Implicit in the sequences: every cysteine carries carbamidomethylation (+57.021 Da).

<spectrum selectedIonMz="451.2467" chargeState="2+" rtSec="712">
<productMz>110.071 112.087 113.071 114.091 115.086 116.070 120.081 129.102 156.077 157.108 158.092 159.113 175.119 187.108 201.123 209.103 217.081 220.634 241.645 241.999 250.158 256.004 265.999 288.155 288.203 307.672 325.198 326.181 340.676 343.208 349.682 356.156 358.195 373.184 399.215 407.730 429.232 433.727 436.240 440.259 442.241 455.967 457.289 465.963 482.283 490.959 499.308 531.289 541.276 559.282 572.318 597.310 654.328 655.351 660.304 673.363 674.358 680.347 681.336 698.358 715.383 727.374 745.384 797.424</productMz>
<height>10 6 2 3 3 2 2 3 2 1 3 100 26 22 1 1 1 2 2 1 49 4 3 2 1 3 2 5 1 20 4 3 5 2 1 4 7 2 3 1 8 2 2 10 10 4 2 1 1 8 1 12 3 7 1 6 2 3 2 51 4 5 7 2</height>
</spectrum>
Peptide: SVTDRPAR, 0.99
Modified residues: none | Calculated monoisotopic mass: 900.4777 Da | Precursor error: +1.2 ppm | Intensity explained: 77% | Bonds covered: 6 of 7 | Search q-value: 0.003 | Measured neutral mass: 900.479 Da | Residues whose order the peaks leave open: P6-A7
Fragment ions:
immonium R-NH3 112.09
y(1)-H2O+ 157.11
y(1)-NH3+ 158.09
a(2)+ 159.11
y(1)+ 175.12
b(2)+ 187.11
internal-VT 201.12
internal-TD 217.08
y(4)-NH3++ 241.65
y(4)++ 250.16
b(3)+ 288.16
y(5)++ 307.67
y(3)-H2O+ 325.20
y(3)-NH3+ 326.18
y(3)+ 343.21
y(6)-NH3++ 349.68
y(6)++ 358.20
internal-TDR 373.18
y(7)-NH3++ 399.22
y(7)++ 407.73
p-H2O++ 442.24
y(4)-NH3+ 482.28
y(4)+ 499.31
a(5)+ 531.29
b(5)-H2O+ 541.28
b(5)+ 559.28
y(5)-NH3+ 597.31
y(6)-NH3+ 698.36
y(6)+ 715.38
b(7)+ 727.37
y(7)-NH3+ 797.42

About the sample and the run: The proteins had been digested by trypsin. Mass spectrometer: LTQ Orbitrap Velos. Fragmentation method: HCD.